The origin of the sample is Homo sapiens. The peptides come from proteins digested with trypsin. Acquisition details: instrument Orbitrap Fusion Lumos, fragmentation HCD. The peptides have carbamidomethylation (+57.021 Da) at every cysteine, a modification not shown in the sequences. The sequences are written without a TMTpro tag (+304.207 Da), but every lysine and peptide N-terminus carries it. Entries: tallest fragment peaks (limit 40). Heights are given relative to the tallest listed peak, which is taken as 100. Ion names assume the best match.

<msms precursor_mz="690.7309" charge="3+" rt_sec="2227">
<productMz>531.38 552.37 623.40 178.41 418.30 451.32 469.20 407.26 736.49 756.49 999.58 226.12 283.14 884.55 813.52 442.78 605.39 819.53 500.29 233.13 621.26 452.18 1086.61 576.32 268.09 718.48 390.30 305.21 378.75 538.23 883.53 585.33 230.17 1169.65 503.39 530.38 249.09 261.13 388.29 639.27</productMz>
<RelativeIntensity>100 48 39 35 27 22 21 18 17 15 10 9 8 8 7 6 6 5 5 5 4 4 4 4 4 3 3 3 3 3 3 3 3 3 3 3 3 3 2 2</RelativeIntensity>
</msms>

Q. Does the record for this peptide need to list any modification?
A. Yes, it carries oxidation on M10.

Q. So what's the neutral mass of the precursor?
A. It is 2069.171 Da, since (m/z − 1.00728) × 3 gives that value.

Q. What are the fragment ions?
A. 451.32: y1 +K, 552.37: y2 +T, 623.40: y3 +A, 736.49: y4 +L, 883.53: y5 +M[Oxidation], 418.30: b1 +I, 531.38: b2 +I, 756.49: b4 +PQ, 813.52: b5 +G, 884.55: b6 +A, 999.58: b7 +D, 1086.61: b8 +S, 605.39: y3-H2O, 718.48: y4-H2O, 819.53: y5-CH4SO, 1169.65: b9-H2O, 390.30: a1, 503.39: a2, 226.12: internal PQ, 233.13: internal M[Oxidation]L-CO, 249.09: internal TM[Oxidation], 261.13: internal M[Oxidation]L, 283.14: internal PQG, 469.20: internal PQGAD, 305.21: whole tag

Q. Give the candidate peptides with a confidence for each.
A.
1) IIPQGADSTM[Oxidation]LATK | 99%

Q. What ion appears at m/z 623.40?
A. Ion: y3. m/z: 623.40. Corresponds to the last 3 residues (ATK), charge 1+.

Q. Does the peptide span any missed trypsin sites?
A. Count: 0.